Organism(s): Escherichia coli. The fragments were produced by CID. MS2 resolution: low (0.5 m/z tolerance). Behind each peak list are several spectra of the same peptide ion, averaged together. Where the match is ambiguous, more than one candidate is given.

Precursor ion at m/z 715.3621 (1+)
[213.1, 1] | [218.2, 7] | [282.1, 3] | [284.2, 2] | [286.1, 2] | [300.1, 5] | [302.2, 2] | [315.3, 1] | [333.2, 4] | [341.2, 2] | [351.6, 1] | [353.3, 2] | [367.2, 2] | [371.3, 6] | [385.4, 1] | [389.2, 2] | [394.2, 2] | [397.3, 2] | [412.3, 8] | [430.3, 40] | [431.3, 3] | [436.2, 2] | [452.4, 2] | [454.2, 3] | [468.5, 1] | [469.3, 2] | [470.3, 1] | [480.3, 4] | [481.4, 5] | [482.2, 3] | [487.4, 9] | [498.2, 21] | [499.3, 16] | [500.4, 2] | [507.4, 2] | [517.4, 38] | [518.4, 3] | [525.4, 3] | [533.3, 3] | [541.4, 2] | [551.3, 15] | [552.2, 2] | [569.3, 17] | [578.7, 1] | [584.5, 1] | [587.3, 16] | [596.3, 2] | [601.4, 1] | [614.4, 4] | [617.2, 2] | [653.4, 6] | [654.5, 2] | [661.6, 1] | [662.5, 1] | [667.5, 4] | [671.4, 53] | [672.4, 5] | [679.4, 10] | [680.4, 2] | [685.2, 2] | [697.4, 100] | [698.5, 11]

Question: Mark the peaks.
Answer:
430.3  y4
431.3  y4 iso1
480.3  b5-H2O
498.2  b5
517.4  y5
518.4  y5 iso1
551.3  b6-H2O
552.2  b6-H2O iso1
569.3  b6
697.4  p-H2O

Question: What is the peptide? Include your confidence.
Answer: TPSPDAK
Chance of being right: 99%
Also possible: none

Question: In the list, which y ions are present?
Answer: y4 and y5.

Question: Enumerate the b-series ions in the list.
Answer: b5 and b6.

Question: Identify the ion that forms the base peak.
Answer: Peak m/z 697.4 -> p-H2O: the whole peptide after loss of water.

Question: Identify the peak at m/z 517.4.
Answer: Ion y5 is the peak at m/z 517.4: the last 5 residues (SPDAK), charge 1+.